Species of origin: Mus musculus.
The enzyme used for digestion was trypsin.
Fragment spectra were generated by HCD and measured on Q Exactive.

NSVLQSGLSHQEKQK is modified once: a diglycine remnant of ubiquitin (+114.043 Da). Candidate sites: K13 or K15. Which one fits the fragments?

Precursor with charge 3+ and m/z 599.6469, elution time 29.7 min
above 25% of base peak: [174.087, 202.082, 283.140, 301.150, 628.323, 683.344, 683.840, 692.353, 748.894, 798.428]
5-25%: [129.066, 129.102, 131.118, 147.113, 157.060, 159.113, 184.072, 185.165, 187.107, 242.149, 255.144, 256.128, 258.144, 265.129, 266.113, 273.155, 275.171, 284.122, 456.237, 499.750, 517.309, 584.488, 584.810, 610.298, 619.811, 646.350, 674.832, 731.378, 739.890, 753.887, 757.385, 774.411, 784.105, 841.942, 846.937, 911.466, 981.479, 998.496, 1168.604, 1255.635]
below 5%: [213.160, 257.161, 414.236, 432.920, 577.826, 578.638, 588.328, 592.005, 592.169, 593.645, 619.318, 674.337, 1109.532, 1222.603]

Localization to K13 is in line with y1 at 147.113 and y2 at 275.171; localization to K15 is not. The modification is placed on K13, which gives NSVLQSGLSHQEK(+114.04)QK.

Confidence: firm, 99%
Fragment annotation: [(748.89, "y12++"), (628.32, "y10++"), (683.84, "y11-NH3++"), (301.15, "b3"), (202.08, "b2"), (798.43, "y13++"), (174.09, "a2"), (692.35, "y11++"), (683.34, "y11-H2O++"), (283.14, "b3-H2O"), (998.50, "y7"), (1255.64, "y10"), (774.41, "y5"), (584.81, "y9++"), (911.47, "y6"), (242.15, "internal LQ"), (184.07, "b2-H2O"), (159.11, "internal SV-CO"), (258.14, "y2-NH3"), (646.35, "y4"), (499.75, "y7++"), (147.11, "y1"), (739.89, "y12-H2O++"), (187.11, "internal SV"), (456.24, "y6++"), (185.17, "internal VL-CO"), (284.12, "b3-NH3"), (841.94, "y14++"), (1168.60, "y9"), (517.31, "y3"), (275.17, "y2"), (129.10, "y1-H2O"), (619.81, "y10-NH3++"), (273.16, "a3"), (757.39, "y5-NH3"), (981.48, "y7-NH3"), (619.32, "y10-H2O++"), (414.24, "b4"), (213.16, "internal VL"), (257.16, "y2-H2O"), (593.65, "p-H2O+++")]